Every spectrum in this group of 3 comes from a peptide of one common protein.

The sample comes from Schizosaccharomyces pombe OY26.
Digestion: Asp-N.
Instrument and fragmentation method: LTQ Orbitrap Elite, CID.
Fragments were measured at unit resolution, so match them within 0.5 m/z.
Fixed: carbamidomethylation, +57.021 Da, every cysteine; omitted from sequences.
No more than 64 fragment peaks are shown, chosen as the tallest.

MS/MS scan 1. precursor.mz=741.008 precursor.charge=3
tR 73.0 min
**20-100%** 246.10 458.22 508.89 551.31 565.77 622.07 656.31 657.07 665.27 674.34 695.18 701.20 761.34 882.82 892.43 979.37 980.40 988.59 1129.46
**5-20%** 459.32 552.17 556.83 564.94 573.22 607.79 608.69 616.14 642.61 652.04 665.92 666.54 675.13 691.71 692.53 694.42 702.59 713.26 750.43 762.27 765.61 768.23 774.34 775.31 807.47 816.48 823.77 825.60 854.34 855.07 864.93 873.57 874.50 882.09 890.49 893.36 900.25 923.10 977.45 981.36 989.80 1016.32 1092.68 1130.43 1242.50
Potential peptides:
1) DNFHGRTMGIISMSTDPDAR - near certain
Peak assignments:
| m/z | ion |
|---|---|
| 882.82 | b16++ |
| 622.07 | b11++ |
| 979.37 | y9+ |
| 656.31 | b12-H2O++ or y6-H2O+ |
| 761.34 | y7+ |
| 458.22 | y4+ |
| 665.27 | b12++ |
| 246.10 | y2+ |
| 892.43 | y8+ |
| 508.89 | b9++ |
| 674.34 | y6+ |
| 551.31 | y15+++ |
| 988.59 | b18++ |
| 980.40 | y9+ iso1 |
| 1129.46 | b10+ |
| 774.34 | b14++ |
| 854.34 | y16++ |
| 873.57 | b16-H2O++ |
| 573.22 | y5+ |
| 762.27 | y7+ iso1 |
| 459.32 | y4+ iso1 |
| 923.10 | y17++ |
| 1130.43 | b10+ iso1 |
| 893.36 | y8+ iso1 |
| 1242.50 | b11+ |
| 1016.32 | b9+ |
| 702.59 | y19+++ |
| 765.61 | b14-H2O++ |

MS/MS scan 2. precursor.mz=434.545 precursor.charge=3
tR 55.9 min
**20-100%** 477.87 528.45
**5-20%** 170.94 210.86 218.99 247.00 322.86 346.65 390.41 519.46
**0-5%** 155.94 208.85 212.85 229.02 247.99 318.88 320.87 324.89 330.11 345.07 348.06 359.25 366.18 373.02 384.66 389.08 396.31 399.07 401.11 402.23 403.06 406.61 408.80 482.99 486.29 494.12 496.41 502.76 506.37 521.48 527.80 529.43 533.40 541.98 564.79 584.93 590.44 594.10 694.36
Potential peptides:
1) DMTPYAEKPIH - near certain
Peak assignments:
| m/z | ion |
|---|---|
| 528.45 | y9++ |
| 477.87 | y8++ |
| 346.65 | y9-H2O+++ |
| 519.46 | y9-H2O++ |
| 218.99 | a2+ |
| 390.41 | y10-H2O+++ |
| 247.00 | b2+ |
| 366.18 | y3+ |
| 155.94 | y1+ |

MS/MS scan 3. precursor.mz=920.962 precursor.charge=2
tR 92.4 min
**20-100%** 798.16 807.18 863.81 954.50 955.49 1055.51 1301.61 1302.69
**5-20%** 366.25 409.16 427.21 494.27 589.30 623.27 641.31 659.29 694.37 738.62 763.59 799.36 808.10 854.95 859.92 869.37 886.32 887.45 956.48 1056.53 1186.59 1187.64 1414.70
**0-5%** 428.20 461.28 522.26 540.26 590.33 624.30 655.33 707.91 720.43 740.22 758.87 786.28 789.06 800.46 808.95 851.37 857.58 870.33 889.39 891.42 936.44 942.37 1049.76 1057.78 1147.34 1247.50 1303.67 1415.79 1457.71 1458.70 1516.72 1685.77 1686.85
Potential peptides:
1) DLPTIDMTPYAEKPIH - near certain
Peak assignments:
| m/z | ion |
|---|---|
| 807.18 | y14++ |
| 954.50 | y8+ |
| 955.49 | y8+ iso1 |
| 1301.61 | y11+ |
| 1055.51 | y9+ |
| 798.16 | y14-H2O++ |
| 863.81 | y15++ |
| 1302.69 | y11+ iso1 |
| 427.21 | b4+ |
| 1186.59 | y10+ |
| 1056.53 | y9+ iso1 |
| 494.27 | y4+ |
| 1187.64 | y10+ iso1 |
| 887.45 | b8+ |
| 869.37 | b8-H2O+ |
| 694.37 | y6+ |
| 366.25 | y3+ |
| 623.27 | y5+ |
| 409.16 | b4-H2O+ |
| 1414.70 | y12+ |
| 522.26 | b5-H2O+ |
| 1457.71 | b13-H2O+ |
| 936.44 | y8-H2O+ |
| 1686.85 | b15+ iso1 |
| 857.58 | y7+ |
| 870.33 | b8-H2O+ iso1 |
| 540.26 | b5+ |
| 428.20 | b4+ iso1 |
| 1415.79 | y12+ iso1 |
| 1685.77 | b15+ |
| 655.33 | b6+ |
| 707.91 | y12++ |
| 786.28 | b7+ |

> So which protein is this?
Ornithine aminotransferase car2 (car2, Q9P7L5).

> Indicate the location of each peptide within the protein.
DNFHGRTMGIISMSTDPDAR (148-167), DLPTIDMTPYAEKPIH (423-438), DMTPYAEKPIH (428-438).

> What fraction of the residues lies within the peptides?
36 of 438 amino acid residues (8%).